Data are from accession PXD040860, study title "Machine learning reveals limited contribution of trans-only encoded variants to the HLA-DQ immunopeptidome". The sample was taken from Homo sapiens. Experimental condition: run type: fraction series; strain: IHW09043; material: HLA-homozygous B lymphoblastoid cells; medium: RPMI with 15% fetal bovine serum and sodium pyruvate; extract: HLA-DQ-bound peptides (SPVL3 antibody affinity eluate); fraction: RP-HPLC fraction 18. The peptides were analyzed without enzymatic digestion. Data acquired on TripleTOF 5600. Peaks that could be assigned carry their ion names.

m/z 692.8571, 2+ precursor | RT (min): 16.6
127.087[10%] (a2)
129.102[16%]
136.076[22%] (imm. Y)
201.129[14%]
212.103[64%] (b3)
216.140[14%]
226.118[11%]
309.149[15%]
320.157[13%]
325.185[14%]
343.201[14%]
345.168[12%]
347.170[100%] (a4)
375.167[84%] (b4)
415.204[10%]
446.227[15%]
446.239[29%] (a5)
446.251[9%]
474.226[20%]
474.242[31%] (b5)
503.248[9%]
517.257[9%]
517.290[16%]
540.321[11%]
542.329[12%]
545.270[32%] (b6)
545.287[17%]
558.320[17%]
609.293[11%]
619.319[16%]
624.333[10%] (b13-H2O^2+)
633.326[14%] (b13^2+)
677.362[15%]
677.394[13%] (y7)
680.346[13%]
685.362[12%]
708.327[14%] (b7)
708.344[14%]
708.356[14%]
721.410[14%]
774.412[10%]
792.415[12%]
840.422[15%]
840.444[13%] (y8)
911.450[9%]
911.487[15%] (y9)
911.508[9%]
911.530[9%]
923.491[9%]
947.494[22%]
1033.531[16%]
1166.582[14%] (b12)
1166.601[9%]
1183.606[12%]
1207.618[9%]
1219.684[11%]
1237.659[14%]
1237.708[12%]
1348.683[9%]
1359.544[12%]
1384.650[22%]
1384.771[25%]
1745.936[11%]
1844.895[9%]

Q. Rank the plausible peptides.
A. PGGYVAYSKAATVT
Posterior probability: 0.99

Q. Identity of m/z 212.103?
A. Identity of m/z 212.103: b3 - the first 3 residues (PGG), charge 1+.

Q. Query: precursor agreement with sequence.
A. Computed m/z 692.8590, giving -2.7 ppm error.